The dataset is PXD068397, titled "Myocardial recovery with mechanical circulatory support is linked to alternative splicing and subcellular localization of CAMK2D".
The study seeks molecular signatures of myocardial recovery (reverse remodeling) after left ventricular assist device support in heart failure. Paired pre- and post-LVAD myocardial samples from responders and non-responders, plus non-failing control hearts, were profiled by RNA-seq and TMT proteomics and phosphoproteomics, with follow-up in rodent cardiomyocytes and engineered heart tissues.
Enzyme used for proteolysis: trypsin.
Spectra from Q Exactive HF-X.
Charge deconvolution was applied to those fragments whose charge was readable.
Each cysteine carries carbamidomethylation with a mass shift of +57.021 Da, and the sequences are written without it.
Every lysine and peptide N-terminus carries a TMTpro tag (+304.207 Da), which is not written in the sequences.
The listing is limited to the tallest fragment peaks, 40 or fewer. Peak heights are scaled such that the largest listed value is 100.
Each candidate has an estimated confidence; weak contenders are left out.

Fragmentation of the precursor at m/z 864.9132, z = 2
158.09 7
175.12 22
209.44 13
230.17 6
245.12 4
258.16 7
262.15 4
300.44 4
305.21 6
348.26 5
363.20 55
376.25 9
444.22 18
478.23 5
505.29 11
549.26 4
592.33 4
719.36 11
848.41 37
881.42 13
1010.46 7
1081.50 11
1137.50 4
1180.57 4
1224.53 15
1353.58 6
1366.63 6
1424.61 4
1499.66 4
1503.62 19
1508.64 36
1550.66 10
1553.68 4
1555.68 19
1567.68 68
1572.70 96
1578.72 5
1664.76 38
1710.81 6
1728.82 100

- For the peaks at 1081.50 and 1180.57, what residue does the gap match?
  The match is valine (V): gap 99.07, residue mass 99.07.

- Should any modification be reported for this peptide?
  Negative.

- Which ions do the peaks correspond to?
  158.09 y1-NH3+ | 175.12 y1+ | 245.12 y2-NH3+ | 262.15 y2+ | 305.21 intact tag | 348.26 a1+ | 363.20 y3+ | 376.25 b1+ | 478.23 y4+ | 505.29 b2+ | 549.26 y5+ | 592.33 b3+ | 719.36 y7+ | 848.41 y8+ | 881.42 b6+ | 1010.46 b7+ | 1081.50 b8+ | 1137.50 y11+ | 1180.57 b9+ | 1224.53 y12+ | 1353.58 y13+ | 1366.63 b11+ | 1728.82 precursor+

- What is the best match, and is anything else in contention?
  AESSSDEAVADTSR
Confidence: 0.99

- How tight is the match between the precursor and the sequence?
  The calculated m/z comes out at 864.9140, for an error of -0.9 ppm.

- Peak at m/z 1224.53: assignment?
  m/z 1224.53 = y12+; the last 12 residues (SSSDEAVADTSR), charge 1+.

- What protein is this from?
  Laminin subunit alpha-4 (LAMA4, Q16363), residues 683 to 696.